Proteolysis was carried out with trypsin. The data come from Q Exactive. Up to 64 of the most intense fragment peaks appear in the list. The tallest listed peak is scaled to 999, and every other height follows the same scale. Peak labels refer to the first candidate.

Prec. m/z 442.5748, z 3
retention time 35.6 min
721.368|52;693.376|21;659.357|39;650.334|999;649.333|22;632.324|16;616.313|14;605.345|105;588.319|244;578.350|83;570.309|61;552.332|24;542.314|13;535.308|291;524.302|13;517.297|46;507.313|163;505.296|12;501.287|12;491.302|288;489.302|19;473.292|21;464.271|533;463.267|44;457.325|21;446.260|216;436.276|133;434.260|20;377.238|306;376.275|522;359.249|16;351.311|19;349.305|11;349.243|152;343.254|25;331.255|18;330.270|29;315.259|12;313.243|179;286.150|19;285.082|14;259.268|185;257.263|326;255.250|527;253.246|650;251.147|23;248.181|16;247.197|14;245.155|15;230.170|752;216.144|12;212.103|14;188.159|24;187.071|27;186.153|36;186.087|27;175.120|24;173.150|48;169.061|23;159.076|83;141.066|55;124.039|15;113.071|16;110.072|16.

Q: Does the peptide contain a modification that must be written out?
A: Yes: a TMT 6/10/11-plex tag on the N-terminus and a TMT 6/10/11-plex tag on K8.

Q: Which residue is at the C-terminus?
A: K (lysine).

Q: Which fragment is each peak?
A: 376.275 = y1 +K(+229.16); 491.302 = y2 +D; 605.345 = y3 +N; 377.238 = b1 +(+229.16)-F; 464.271 = b2 +S; 535.308 = b3 +A; 650.334 = b4 +D; 721.368 = b5 +A; 359.249 = y1-NH3; 473.292 = y2-H2O; 588.319 = y3-NH3; 659.357 = y4-NH3; 446.260 = b2-H2O; 517.297 = b3-H2O; 632.324 = b4-H2O; 349.243 = a1; 436.276 = a2; 507.313 = a3; 693.376 = a5; 141.066 = int(SA-H2O); 159.076 = int(SA); 186.087 = int(AN); 187.071 = int(AD); 230.170 = whole tag

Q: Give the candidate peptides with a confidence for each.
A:
- (+229.16)-FSADANDK(+229.16) (confidence 99%)

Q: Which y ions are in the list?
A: y1, y2 and y3.

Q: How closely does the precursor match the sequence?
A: Against the calculated m/z of 442.5749, the error is -0.2 ppm.

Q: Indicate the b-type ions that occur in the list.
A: b1, b2, b3, b4 and b5.